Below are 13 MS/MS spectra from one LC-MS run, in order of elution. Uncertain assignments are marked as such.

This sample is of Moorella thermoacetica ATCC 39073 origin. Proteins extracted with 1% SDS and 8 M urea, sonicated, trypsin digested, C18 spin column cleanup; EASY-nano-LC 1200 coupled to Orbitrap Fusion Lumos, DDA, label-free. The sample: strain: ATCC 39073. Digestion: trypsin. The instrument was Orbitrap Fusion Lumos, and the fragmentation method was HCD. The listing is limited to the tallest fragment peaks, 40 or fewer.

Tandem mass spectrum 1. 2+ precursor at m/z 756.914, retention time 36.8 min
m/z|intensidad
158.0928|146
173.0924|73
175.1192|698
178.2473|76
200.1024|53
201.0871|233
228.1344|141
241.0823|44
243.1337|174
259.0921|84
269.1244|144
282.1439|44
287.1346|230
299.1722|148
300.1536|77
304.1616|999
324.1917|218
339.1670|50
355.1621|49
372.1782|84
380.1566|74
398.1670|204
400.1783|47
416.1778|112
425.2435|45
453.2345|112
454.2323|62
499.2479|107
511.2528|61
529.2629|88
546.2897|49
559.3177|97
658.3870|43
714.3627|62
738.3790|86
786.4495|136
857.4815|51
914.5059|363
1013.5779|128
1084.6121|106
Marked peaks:
m/z 559.3177: y5
m/z 658.3870: y6
m/z 786.4495: y8
m/z 857.4815: y9
m/z 914.5059: y10
m/z 1013.5779: y11
m/z 1084.6121: y12
m/z 201.0871: b2
m/z 300.1536: b3
m/z 499.2479: b5
m/z 282.1439: b3-H2O
m/z 173.0924: a2
m/z 200.1024: internal AGA
m/z 228.1344: internal AVG
m/z 299.1722: internal VQA
Leading candidate: AEVQAVGAGAVNQAVK via the M+1 peak
Confidence: 99%
Modifications: none
Chemical formula: C64H110N20O22
Taxon: Moorella thermoacetica
Residues the ladder does not order: A1-E2, G9-A10, N12-K16

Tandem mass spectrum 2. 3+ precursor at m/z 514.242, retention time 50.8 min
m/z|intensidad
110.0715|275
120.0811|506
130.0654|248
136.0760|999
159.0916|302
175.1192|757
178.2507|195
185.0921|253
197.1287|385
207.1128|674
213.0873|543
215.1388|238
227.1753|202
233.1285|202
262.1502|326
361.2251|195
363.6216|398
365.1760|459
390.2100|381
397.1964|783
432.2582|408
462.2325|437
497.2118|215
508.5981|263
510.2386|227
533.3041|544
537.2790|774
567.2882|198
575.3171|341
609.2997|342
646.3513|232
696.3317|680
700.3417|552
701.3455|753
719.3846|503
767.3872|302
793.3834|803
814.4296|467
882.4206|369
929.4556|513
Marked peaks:
m/z 175.1192: y1
m/z 262.1502: y2
m/z 361.2251: y3
m/z 432.2582: y4
m/z 533.3041: y5
m/z 719.3846: y6
m/z 497.2118: b4-CH4SO
m/z 110.0715: immonium H
m/z 120.0811: immonium F
m/z 136.0760: immonium Y
m/z 159.0916: immonium W
Leading candidate: M[Oxidation]FEHPYWTAVSR via the M+1 peak
Confidence: 99%
Modifications: oxidation on M1
Chemical formula: C71H98N18O19S
Residues the ladder does not order: M1-Y6

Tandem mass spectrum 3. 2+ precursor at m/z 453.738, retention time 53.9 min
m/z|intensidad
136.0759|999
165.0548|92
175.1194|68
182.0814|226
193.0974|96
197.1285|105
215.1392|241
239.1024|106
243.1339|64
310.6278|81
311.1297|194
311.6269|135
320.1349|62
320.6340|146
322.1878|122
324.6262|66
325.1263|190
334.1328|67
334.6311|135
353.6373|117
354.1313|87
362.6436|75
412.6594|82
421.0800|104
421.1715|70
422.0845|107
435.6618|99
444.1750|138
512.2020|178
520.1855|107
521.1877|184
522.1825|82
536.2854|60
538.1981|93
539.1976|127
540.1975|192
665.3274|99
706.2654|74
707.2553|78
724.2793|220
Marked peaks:
m/z 175.1194: y1
m/z 322.1878: y2
m/z 536.2854: y4
m/z 665.3274: y5
Leading candidate: AGLEVDFR
Confidence: 75%

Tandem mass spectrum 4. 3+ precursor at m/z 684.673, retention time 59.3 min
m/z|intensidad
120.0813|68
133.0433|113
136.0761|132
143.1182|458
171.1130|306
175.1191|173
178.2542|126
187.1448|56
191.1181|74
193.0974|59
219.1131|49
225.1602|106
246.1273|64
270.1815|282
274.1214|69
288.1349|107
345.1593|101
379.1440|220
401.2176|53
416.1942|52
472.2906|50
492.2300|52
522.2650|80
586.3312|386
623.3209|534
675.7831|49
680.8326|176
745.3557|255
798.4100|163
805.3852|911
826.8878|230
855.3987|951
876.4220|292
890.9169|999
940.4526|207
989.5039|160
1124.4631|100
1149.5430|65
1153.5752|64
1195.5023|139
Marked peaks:
m/z 175.1191: y1
m/z 472.2906: y4
m/z 586.3312: y5
m/z 798.4100: y7
m/z 623.3209: y11++
m/z 680.8326: y12++
m/z 745.3557: y13++
m/z 826.8878: y14++
m/z 855.3987: y15++
m/z 890.9169: y16++
m/z 940.4526: y17++
m/z 171.1130: b2
m/z 270.1815: b3
m/z 143.1182: a2
m/z 120.0813: immonium F
m/z 136.0761: immonium Y
Leading candidate: GLVAGYEDGSFRPDNPVTR via the M+2 peak
Confidence: 99%
Modifications: none
Chemical formula: C89H136N26O30
Residues the ladder does not order: G1-L2, G9-R12, P13-D14, P16-T18

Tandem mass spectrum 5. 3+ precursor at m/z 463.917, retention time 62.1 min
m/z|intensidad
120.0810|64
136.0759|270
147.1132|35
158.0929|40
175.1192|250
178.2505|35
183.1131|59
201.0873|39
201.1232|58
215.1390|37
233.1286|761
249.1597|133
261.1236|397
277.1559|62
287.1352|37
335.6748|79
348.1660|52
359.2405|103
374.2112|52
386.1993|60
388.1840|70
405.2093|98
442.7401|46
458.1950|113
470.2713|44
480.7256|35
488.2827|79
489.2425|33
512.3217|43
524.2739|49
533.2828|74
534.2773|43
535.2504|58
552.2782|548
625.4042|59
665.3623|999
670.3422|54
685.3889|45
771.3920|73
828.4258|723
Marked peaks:
m/z 175.1192: y1
m/z 533.2828: y4
m/z 670.3422: y5
m/z 335.6748: y5++
m/z 771.3920: y6
m/z 386.1993: y6++
m/z 442.7401: y7++
m/z 524.2739: y8++
m/z 158.0929: y1-NH3
m/z 201.1232: a2
m/z 136.0759: immonium Y
Leading candidate: EVLYLTHAWTR via the M+1 peak
Confidence: 99%
Modifications: none
Chemical formula: C65H97N17O17
Residues the ladder does not order: E1-L3, A8-T10

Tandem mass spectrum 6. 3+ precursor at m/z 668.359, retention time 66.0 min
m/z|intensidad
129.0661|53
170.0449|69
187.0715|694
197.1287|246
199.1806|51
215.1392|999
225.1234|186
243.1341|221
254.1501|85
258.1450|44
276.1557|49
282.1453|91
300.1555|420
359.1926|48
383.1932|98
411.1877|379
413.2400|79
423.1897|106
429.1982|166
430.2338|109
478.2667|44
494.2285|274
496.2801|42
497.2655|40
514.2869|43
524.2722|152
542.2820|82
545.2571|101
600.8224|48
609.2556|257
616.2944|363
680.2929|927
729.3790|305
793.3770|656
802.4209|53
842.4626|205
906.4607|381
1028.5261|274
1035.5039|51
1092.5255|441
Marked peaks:
m/z 600.8224: y10++
m/z 802.4209: b8
Leading candidate: RPSFTAAAPPEQALNLYR via the M+1 peak
Confidence: 30%
Other candidates: ATGLALEEINALKKQM[Oxidation]EQ, probability 10%
The fragments do not clearly separate these candidates.

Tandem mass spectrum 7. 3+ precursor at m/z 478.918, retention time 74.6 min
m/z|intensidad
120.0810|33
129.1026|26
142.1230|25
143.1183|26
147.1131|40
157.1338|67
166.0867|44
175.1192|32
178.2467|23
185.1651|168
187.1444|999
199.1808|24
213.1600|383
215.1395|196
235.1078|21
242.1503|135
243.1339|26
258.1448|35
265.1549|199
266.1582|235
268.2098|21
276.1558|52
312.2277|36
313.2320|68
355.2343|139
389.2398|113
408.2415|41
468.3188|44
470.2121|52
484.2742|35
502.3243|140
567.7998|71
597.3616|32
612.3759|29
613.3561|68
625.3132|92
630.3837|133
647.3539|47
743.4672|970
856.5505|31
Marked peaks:
m/z 175.1192: y1
m/z 408.2415: y6++
m/z 567.7998: y9++
m/z 625.3132: y10++
m/z 157.1338: a2
m/z 120.0810: immonium F
Leading candidate: ALDFGDIEELRR via the M+1 peak
Confidence: 70%

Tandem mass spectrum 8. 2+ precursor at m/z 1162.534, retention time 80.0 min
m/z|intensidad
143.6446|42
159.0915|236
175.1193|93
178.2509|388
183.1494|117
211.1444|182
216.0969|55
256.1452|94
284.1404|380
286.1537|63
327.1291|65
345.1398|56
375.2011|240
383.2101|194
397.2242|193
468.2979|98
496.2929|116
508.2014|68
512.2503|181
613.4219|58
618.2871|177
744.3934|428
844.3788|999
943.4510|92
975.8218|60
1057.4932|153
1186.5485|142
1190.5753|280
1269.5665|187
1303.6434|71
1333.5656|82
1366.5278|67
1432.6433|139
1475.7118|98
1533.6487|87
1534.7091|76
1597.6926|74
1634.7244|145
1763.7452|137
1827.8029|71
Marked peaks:
m/z 175.1193: y1
m/z 375.2011: y3
m/z 618.2871: y6
m/z 844.3788: y8
m/z 943.4510: y9
m/z 1057.4932: y10
m/z 1186.5485: y11
m/z 1333.5656: y12
m/z 1597.6926: y14
m/z 1827.8029: y16
m/z 211.1444: b2
m/z 397.2242: b3
m/z 496.2929: b4
m/z 286.1537: y2-H2O
m/z 1269.5665: y12-CH4SO
m/z 1432.6433: y13-CH4SO
m/z 1634.7244: y15-CH4SO
m/z 183.1494: a2
m/z 468.2979: a4
m/z 256.1452: internal PW-CO
m/z 284.1404: internal PW
m/z 383.2101: internal PWV
m/z 512.2503: internal PWVE
m/z 159.0915: immonium W
Leading candidate: LPWVETTYM[Oxidation]ENVPEGADAER via the M+1 peak
Confidence: 99%
Modifications: oxidation on M9
Chemical formula: C101H151N25O36S
Residues the ladder does not order: L1-P2, E5-T6, T7-Y8, P13-E14, G15-D17, A18-E19

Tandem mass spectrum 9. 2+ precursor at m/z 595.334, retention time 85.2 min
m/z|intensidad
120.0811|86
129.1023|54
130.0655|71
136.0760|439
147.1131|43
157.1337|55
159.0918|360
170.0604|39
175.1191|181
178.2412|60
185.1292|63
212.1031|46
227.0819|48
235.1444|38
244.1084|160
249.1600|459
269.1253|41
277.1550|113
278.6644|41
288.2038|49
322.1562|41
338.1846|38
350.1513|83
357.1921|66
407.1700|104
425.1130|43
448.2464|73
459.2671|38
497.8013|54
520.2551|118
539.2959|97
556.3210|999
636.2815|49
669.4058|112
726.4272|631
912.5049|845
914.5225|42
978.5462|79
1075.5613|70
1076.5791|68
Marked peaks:
m/z 175.1191: y1
m/z 288.2038: y2
m/z 459.2671: y4
m/z 556.3210: y5
m/z 278.6644: y5++
m/z 669.4058: y6
m/z 726.4272: y7
m/z 912.5049: y8
m/z 1075.5613: y9
m/z 277.1550: b2
m/z 520.2551: b4
m/z 539.2959: y5-NH3
m/z 448.2464: y8-NH3++
m/z 249.1600: a2
m/z 244.1084: internal WG
m/z 269.1253: internal PGN
m/z 322.1562: internal YW-CO
m/z 350.1513: internal YW
m/z 357.1921: internal WGL
m/z 407.1700: internal YWG
m/z 136.0760: immonium Y
m/z 159.0918: immonium W
Leading candidate: IYWGLPGNLR via the M+1 peak
Confidence: 99%
Modifications: none
Chemical formula: C57H85N15O13
Taxon: Moorella thermoacetica
Residues the ladder does not order: G7-N8

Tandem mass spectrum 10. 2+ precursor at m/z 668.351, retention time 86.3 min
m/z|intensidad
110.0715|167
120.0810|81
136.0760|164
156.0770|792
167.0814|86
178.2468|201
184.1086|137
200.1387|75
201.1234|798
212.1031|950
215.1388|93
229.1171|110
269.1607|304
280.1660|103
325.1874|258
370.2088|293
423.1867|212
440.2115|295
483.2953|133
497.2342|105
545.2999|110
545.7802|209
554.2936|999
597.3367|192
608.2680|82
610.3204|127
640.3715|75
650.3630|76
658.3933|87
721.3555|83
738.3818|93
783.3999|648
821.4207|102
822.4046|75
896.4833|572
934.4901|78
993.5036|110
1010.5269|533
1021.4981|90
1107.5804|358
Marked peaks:
m/z 156.0770: y1
m/z 269.1607: y2
m/z 370.2088: y3
m/z 483.2953: y4
m/z 597.3367: y5
m/z 783.3999: y7
m/z 896.4833: y8
m/z 1010.5269: y9
m/z 1107.5804: y10
m/z 554.2936: y10++
m/z 229.1171: b2
m/z 440.2115: b4
m/z 650.3630: y6-H2O
m/z 993.5036: y9-NH3
m/z 545.7802: y10-NH3++
m/z 423.1867: b4-NH3
m/z 721.3555: b7-H2O
m/z 201.1234: a2
m/z 184.1086: internal PN-CO
m/z 212.1031: internal PN
m/z 215.1388: internal LT
m/z 325.1874: internal LPN
m/z 110.0715: immonium H
Leading candidate: DLPNLDANLTLH
Confidence: 99%
Modifications: none
Chemical formula: C58H94N16O20
Taxon: Moorella thermoacetica
Residues the ladder does not order: D1-L2, D6-A7

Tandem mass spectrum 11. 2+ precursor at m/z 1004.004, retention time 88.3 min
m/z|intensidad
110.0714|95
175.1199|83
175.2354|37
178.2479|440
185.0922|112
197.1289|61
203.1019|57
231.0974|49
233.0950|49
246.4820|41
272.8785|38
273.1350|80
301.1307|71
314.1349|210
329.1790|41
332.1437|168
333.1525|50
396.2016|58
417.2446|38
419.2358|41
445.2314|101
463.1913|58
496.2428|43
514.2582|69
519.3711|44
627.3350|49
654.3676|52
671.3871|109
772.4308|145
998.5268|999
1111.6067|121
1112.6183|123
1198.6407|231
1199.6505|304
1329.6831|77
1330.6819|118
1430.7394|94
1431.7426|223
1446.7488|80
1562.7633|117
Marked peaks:
m/z 175.1199: y1
m/z 671.3871: y7
m/z 772.4308: y8
m/z 998.5268: y10
m/z 1111.6067: y11
m/z 1198.6407: y12
m/z 1329.6831: y13
m/z 1430.7394: y14
m/z 203.1019: b2
m/z 332.1437: b3
m/z 445.2314: b4
m/z 654.3676: y7-NH3
m/z 185.0922: b2-H2O
m/z 314.1349: b3-H2O
m/z 231.0974: internal TE
m/z 233.0950: internal MT
m/z 496.2428: internal PETPA
m/z 1112.6183: y11 isotope
m/z 1199.6505: y12 isotope
m/z 1330.6819: y13 isotope
m/z 1431.7426: y14 isotope
Leading candidate: TTEIMTMSLPETPAGALSR via the M+1 peak
Confidence: 99%
Modifications: none
Chemical formula: C84H144N22O30S2
Taxon: Moorella thermoacetica
Residues the ladder does not order: P10-E11, P13-S18

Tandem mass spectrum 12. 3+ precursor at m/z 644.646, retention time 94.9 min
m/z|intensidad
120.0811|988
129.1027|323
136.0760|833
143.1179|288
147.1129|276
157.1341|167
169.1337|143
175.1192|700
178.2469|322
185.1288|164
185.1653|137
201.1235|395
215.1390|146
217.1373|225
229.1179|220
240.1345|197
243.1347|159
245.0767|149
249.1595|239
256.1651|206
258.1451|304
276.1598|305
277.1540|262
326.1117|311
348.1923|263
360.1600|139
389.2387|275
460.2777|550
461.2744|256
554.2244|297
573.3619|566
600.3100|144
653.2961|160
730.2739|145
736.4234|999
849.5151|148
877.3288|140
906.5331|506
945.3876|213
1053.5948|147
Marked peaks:
m/z 147.1129: y1
m/z 276.1598: y2
m/z 389.2387: y3
m/z 460.2777: y4
m/z 573.3619: y5
m/z 736.4234: y6
m/z 849.5151: y7
m/z 906.5331: y8
m/z 1053.5948: y9
m/z 258.1451: b2
m/z 877.3288: b7
m/z 129.1027: y1-H2O
m/z 240.1345: b2-H2O
m/z 730.2739: b6-H2O
m/z 157.1341: internal LA-CO
m/z 185.1288: internal LA
m/z 215.1390: internal IE-CO
m/z 243.1347: internal IE
m/z 245.0767: internal ED
m/z 249.1595: internal LY-CO
m/z 277.1540: internal LY
m/z 348.1923: internal YLA
m/z 461.2744: internal LYLA
m/z 120.0811: immonium F
m/z 136.0760: immonium Y
Leading candidate: EKDMEDEFGLYLAIEK via the M+2 peak
Confidence: 99%
Modifications: none
Chemical formula: C86H132N18O30S
Residues the ladder does not order: E1-K2, D3-E7

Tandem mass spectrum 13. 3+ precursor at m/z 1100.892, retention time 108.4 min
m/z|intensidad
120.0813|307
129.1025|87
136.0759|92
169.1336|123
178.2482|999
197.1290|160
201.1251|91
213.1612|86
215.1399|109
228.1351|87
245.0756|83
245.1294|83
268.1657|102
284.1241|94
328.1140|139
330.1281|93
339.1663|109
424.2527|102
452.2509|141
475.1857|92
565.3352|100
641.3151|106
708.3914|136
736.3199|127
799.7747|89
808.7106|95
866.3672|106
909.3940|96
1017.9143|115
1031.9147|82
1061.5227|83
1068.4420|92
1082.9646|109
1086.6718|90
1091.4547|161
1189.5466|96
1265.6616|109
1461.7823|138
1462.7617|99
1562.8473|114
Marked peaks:
m/z 708.3914: y6
m/z 1265.6616: y11
m/z 1461.7823: y13
m/z 1562.8473: y14
m/z 245.0756: b2
m/z 736.3199: b6
m/z 129.1025: y1-H2O
m/z 1462.7617: y26-H2O++
m/z 641.3151: internal PVSEEV
m/z 120.0813: immonium F
m/z 136.0759: immonium Y
Leading candidate: EDISYQITDQGLNFITPVSEEVISFVLDK via the M+1 peak
Confidence: 55%